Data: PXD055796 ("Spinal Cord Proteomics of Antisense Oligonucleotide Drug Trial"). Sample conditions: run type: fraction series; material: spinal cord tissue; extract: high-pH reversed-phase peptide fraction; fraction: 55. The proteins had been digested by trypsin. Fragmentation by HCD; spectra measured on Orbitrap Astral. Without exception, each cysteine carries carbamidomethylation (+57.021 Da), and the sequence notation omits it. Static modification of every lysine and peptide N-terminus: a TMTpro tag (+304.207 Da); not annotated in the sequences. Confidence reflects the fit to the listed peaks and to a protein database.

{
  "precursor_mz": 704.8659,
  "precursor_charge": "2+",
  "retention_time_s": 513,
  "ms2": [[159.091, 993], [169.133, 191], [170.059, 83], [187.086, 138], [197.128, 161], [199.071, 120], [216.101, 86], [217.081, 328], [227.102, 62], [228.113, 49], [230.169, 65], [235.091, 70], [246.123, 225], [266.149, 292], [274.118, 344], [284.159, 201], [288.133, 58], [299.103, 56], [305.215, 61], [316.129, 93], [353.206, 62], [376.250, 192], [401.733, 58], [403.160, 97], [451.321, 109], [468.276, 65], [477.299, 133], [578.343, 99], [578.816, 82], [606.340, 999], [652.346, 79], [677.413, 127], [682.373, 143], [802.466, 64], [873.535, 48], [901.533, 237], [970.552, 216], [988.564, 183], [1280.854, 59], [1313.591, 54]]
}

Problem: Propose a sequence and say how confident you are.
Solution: ATEVPVSWES
Confidence: near certain, 99%
Runners-up: -

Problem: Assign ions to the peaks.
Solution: 159.091 -> imm W, 169.133 -> int(VP-CO), 197.128 -> int(VP), 217.081 -> y2-H2O+, 235.091 -> y2+, 246.123 -> int(SW-CO), 266.149 -> int(PVS-H2O), 274.118 -> int(SW), 284.159 -> int(PVS), 288.133 -> int(WE-CO), 305.215 -> whole tag, 316.129 -> int(WE), 376.250 -> b1+, 403.160 -> y3-H2O+, 477.299 -> b2+, 578.343 -> a3+, 606.340 -> b3+, 802.466 -> b5+, 873.535 -> a6+, 901.533 -> b6+, 970.552 -> b7-H2O+, 988.564 -> b7+